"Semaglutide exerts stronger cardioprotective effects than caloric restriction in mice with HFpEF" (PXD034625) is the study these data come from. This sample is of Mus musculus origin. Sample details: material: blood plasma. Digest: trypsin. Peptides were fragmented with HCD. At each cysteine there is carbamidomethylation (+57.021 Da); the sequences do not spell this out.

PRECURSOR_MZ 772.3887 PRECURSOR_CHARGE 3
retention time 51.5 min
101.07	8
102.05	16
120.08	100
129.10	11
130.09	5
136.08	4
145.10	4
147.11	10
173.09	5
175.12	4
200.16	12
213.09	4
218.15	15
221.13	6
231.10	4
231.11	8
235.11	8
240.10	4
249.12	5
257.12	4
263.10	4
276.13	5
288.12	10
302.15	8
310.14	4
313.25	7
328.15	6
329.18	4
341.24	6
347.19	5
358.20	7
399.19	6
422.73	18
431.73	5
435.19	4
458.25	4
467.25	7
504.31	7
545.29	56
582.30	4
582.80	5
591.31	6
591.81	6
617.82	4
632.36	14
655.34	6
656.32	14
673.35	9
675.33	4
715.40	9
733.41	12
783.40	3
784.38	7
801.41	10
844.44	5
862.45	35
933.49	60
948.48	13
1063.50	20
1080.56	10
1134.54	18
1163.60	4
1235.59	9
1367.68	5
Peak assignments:
y1+ +K	147.11
y2+ +A	218.15
y3+ +E	347.19
y5+ +PT	545.29
y6+ +Q	673.35
y7+ +Q	801.41
y8+ +F	948.48
y9+ +D	1063.50
y10+ +A	1134.54
y11+ +T	1235.59
b8++	467.25
b9+ +F	1080.56
b10++ +T	591.31
b12+ +AD	1367.68
y1-H2O+	129.10
y1-NH3+	130.09
y3-H2O+	329.18
y6-H2O+	655.34
y6-NH3+	656.32
y7-H2O+	783.40
y7-NH3+	784.38
b7-H2O+	844.44
b10-H2O+	1163.60
b10-H2O++	582.30
b11-H2O++	617.82
b12-H2O++	675.33
internal TA-CO	145.10
internal TA	173.09
internal TE-H2O	213.09
internal FT-CO	221.13
internal TE	231.10
internal FT-H2O	231.11
internal DF-CO	235.11
internal FT	249.12
internal QQ	257.12
internal DF	263.10
internal FQ	276.13
internal TAD	288.12
internal PTE-H2O	310.14
internal PTE	328.15
internal PTEA	399.19
internal FTAD	435.19
imm(Q)	101.07
imm(E)	102.05
imm(F)	120.08
imm(Y)	136.08
b10-H2O++ isotope	582.80
b10++ isotope	591.81
Proposed peptide: RALYQTEAFTADFQQPTEAK
Reliability: highly likely
Close rivals: none close
Modified residues: none; Theoretical neutral mass: 2314.1230 Da; Cleavages seen: 11 of 19; Protein match: Serine protease inhibitor A3K (Serpina3k, P07759); Protein's organism: Mus musculus; Specificity: one end was not made by the enzyme